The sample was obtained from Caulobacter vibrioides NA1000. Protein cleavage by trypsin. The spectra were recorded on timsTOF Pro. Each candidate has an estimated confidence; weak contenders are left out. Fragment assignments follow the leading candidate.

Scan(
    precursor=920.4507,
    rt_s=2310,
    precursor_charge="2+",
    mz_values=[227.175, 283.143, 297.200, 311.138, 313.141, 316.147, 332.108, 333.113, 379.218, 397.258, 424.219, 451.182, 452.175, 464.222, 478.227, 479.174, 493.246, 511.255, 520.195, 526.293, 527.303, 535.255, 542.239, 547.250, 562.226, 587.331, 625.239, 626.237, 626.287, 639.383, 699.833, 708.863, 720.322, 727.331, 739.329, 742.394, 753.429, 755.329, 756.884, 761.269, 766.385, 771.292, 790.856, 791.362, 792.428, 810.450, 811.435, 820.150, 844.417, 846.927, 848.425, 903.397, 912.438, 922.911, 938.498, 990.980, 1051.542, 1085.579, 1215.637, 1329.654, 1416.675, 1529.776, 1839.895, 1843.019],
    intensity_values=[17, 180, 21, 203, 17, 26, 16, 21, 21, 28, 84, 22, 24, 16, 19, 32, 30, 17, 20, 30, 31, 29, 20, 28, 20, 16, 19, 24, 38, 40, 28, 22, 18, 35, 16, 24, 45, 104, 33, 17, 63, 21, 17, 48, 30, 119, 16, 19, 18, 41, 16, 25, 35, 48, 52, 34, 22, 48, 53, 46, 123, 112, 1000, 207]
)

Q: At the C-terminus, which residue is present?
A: The residue is lysine (K).

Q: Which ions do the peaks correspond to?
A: 283.143: a2, 311.138: b2, 332.108: internal SDE, 397.258: y3, 424.219: b3, 493.246: b4-H2O, 511.255: b4, 526.293: y4, 626.287: b5, 639.383: y5, 699.833: y12-H2O²⁺, 727.331: a6, 753.429: y6, 755.329: b6, 756.884: y13-NH3²⁺, 790.856: b13²⁺, 792.428: y7-H2O, 810.450: y7, 846.927: y14²⁺, 938.498: y8, 1085.579: y9, 1329.654: y11, 1416.675: y12, 1529.776: y13, 1839.895: parent

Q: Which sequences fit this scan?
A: FYLSDEFQGNLEHIK, confident

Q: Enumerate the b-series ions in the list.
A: b2, b3, b4, b5, b6 and b13.

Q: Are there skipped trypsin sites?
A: No.